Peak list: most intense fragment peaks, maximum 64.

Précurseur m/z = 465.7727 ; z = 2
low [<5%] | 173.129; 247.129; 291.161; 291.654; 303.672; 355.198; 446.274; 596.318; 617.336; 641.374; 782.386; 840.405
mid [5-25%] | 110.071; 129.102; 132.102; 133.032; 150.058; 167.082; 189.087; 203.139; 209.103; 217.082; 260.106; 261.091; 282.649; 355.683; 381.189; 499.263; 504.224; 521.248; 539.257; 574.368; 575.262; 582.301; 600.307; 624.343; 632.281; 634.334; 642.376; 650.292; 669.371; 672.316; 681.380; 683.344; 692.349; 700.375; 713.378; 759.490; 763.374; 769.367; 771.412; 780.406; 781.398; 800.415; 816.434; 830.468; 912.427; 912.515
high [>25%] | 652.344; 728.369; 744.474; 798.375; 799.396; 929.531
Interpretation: GEGLKRSAL
Conf.: highly likely
Next best: -
Molecular formula: C39H71N13O13 | Theoretical neutral mass: 929.5294 Da | Mass error: +1.5 ppm | Protein's organism: Homo sapiens | Measured neutral mass: 929.531 Da | Stretches of unproven order: G1-E2, G3-L4
Peak identities: 132.102 (y1), 203.139 (y2), 446.274 (y4), 574.368 (y5), 624.343 (b6-NH3), 641.374 (b6), 744.474 (y7)

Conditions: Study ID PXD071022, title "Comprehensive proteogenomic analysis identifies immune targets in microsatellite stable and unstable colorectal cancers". Organism of origin: Homo sapiens. Recorded for this sample: material: primary tumor tissue (large intestine); clinical group: colorectal adenocarcinoma; extract: HLA class I peptides (W6/32 immunoprecipitation). No protease digestion was performed before the peptides were measured. The data come from Orbitrap Ascend.